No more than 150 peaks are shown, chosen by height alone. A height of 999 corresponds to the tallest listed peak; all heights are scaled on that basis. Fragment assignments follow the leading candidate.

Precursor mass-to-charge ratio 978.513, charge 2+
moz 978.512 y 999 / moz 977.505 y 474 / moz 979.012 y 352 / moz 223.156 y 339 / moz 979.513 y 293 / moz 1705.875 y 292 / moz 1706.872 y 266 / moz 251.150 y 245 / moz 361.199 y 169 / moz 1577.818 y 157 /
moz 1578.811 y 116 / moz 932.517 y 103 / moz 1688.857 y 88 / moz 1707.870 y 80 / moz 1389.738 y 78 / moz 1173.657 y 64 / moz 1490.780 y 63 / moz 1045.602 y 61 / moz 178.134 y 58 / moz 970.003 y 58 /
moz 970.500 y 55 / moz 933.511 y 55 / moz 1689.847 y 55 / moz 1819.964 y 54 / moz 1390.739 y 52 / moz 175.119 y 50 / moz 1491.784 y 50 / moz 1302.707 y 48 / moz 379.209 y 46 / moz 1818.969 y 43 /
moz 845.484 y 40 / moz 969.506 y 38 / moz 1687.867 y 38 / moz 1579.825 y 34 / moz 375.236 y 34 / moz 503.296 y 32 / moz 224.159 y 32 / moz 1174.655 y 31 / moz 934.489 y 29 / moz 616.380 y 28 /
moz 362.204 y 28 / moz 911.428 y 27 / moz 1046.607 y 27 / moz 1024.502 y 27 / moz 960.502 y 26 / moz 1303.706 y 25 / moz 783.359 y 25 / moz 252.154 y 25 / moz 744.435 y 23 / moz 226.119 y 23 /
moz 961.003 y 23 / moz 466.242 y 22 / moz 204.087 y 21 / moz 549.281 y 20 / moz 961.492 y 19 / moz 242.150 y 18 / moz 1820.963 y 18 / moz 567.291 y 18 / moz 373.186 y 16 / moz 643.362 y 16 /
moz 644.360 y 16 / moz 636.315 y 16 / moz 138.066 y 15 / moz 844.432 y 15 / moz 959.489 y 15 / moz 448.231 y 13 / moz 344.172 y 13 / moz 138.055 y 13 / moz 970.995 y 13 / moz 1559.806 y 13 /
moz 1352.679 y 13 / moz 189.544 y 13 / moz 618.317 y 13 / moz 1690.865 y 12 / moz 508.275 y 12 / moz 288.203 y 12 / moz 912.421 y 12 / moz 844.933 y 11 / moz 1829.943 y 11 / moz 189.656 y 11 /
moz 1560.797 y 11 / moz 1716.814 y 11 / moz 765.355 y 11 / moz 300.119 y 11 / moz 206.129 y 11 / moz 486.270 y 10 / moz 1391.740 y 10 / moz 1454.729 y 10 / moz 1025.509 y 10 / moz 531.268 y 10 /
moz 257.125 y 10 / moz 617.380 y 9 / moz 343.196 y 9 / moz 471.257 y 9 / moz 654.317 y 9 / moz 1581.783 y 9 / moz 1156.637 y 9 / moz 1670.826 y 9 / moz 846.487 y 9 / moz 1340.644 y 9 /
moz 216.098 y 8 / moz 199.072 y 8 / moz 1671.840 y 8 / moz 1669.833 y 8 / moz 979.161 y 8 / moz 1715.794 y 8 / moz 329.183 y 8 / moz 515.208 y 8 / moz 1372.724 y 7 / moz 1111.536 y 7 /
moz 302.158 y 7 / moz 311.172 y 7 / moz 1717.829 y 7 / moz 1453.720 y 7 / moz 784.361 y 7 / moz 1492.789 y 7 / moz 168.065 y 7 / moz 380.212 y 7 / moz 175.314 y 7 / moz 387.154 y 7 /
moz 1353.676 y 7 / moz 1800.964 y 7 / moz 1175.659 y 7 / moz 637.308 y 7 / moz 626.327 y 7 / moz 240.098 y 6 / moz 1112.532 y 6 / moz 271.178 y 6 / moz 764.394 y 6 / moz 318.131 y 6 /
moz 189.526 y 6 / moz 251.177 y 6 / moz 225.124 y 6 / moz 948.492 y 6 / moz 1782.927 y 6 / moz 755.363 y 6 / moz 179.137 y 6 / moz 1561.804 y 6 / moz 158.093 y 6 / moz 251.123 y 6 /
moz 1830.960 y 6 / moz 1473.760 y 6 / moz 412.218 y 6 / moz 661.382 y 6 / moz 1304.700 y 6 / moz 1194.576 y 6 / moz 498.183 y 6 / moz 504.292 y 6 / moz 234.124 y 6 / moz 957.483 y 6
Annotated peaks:
y_1-17 158.093
y_1 175.119
int QS 216.098
a_2 223.156
a_2 iso1 224.159
int IQ 242.150
b_2 251.150
b_2 iso1 252.154
y_2-17 271.178
y_2 288.203
int TSE-18 300.119
int IQS-18 311.172
int TSE 318.131
int IQS 329.183
int TQL 343.196
b_3-18 361.199
b_3-18 iso1 362.204
y_3 375.236
b_3 379.209
b_3 iso1 380.212
b_4-18 448.231
b_4 466.242
int TQLQ 471.257
y_4-17 486.270
y_4 503.296
b_5-18 549.281
b_5 567.291
y_5 616.380
y_5 iso1 617.380
a_6 626.327
b_6-18 636.315
b_6 654.317
y_6 744.435
b_7-18 765.355
b_7 783.359
b_7 iso1 784.361
y_15-18(2+) 844.432
y_15-18(2+) iso1 844.933
y_7 845.484
y_7 iso1 846.487
b_8 911.428
y_8 932.517
prec-18(2+) 969.506
prec-17(2+) 970.003
prec-17(2+) iso1 970.500
prec-17(2+) iso2 970.995
prec(2+) 978.512
prec(2+) iso1 979.012
prec(2+) iso2 979.513
b_9 1024.502
b_9 iso1 1025.509
y_9 1045.602
y_9 iso1 1046.607
b_10 1111.536
b_10 iso1 1112.532
y_10-17 1156.637
y_10 1173.657
y_10 iso1 1174.655
y_10 iso2 1175.659
b_11-18 1194.576
y_11 1302.707
y_11 iso1 1303.706
y_11 iso2 1304.700
b_12 1340.644
y_12-17 1372.724
y_12 1389.738
y_12 iso1 1390.739
y_12 iso2 1391.740
b_13 1453.720
b_13 iso1 1454.729
y_13-17 1473.760
y_13 1490.780
y_13 iso1 1491.784
y_13 iso2 1492.789
y_14-18 1559.806
y_14-18 iso1 1560.797
y_14-18 iso2 1561.804
y_14 1577.818
y_14 iso1 1578.811
y_14 iso2 1579.825
b_14 1581.783
y_15-18 1687.867
y_15-17 1688.857
y_15-17 iso1 1689.847
y_15-17 iso2 1690.865
y_15 1705.875
y_15 iso1 1706.872
y_15 iso2 1707.870
y_16-18 1800.964
y_16 1818.969
y_16 iso1 1819.964
y_16 iso2 1820.963
First choice: HIQSTSEQLSTQLQSLR (99%)
Intensity explained: 82%
Backbone bonds with an ion: 16 of 16
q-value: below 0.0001
Residues the ladder does not order: none

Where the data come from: Peptides were produced with trypsin as the protease. The spectra were recorded with HCD fragmentation.